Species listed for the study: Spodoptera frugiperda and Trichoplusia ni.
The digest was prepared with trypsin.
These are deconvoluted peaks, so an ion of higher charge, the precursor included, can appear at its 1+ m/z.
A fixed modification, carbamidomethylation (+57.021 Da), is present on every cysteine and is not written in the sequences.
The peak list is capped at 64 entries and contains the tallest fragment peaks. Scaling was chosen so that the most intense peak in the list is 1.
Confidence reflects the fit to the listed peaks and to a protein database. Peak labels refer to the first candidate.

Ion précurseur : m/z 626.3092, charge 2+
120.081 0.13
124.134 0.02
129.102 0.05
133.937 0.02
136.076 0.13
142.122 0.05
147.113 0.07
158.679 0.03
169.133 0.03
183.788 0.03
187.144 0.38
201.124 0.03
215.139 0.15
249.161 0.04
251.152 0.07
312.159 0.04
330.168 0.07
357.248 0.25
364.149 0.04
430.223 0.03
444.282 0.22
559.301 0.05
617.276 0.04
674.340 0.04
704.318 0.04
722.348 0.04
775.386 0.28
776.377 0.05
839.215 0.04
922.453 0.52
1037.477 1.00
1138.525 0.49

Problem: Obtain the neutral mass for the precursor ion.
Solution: That works out to 1250.604 Da: (m/z − 1.00728) × 2.

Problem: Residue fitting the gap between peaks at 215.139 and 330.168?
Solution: With a residue mass of 115.027, aspartate (D) matches the gap of 115.029.

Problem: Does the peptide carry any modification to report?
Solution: No, nothing to report.

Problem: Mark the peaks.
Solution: {"147.113": "y1 +K", "357.248": "y3 +PL", "444.282": "y4 +S", "559.301": "y5 +D", "674.340": "y6 +D", "775.386": "y7 +T", "922.453": "y8 +F", "1037.477": "y9 +D", "1138.525": "y10 +T", "215.139": "b2 +IT", "330.168": "b3 +D", "129.102": "y1-H2O", "312.159": "b3-H2O", "187.144": "a2", "364.149": "TDF internal", "120.081": "imm(F)"}

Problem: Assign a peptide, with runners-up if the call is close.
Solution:
* ITDFTDDSPLK: 99%

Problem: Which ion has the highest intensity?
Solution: The ion at m/z 1037.477 is y9, corresponding to the last 9 residues (DFTDDSPLK), charge 1+.

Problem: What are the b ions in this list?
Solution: b2 and b3.

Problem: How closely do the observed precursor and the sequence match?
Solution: The computed m/z is 626.3088; the error is therefore +0.6 ppm.

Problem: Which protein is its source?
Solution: Membrane-bound transcription factor site-2 protease (LOC113505775, A0A7E5WV29, Trichoplusia ni), residues 228 to 238.